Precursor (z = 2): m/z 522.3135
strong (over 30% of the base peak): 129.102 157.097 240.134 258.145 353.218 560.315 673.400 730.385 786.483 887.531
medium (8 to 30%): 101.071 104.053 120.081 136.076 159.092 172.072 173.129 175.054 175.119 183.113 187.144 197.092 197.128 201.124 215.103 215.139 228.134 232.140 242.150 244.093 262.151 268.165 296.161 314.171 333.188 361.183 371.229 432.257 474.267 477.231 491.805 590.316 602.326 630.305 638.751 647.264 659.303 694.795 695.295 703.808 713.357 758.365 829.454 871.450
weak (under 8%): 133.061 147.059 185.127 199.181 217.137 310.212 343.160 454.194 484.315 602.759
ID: (+43.01)-LTLLQVASR - confident
Mods: carbamylation on the N-terminus
Monoisotopic mass: 1042.6135 Da
Explained intensity: 52%
Source protein: Chromosome-associated kinesin KIF4A (KIF4A, O95239)
Location: 994-1002
Organism: Homo sapiens
Stretches of unproven order: none
Peak assignments:
Imm-Q: 101.071
a1: 129.102
b1: 157.097
y1: 175.119
int(TL-CO): 187.144
int(TL-H2O): 197.128
int(TL): 215.139
int(QV): 228.134
b2-H2O: 240.134
int(LQ): 242.150
b2: 258.145
y2: 262.151
y3: 333.188
b3-H2O: 353.218
b3: 371.229
y4: 432.257
b4: 484.315
y5: 560.315
y6: 673.400
y7: 786.483
y8: 887.531

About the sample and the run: The sample is from Homo sapiens. Experimental condition: material: cells; strain: 143B.TK- and its rho0 derivative (mixed); method: SILAC labelling, Q Exactive; silac mix: rho0 cells versus parental 143B.TK- cells. The proteins were cleaved with trypsin. Fragmentation: HCD.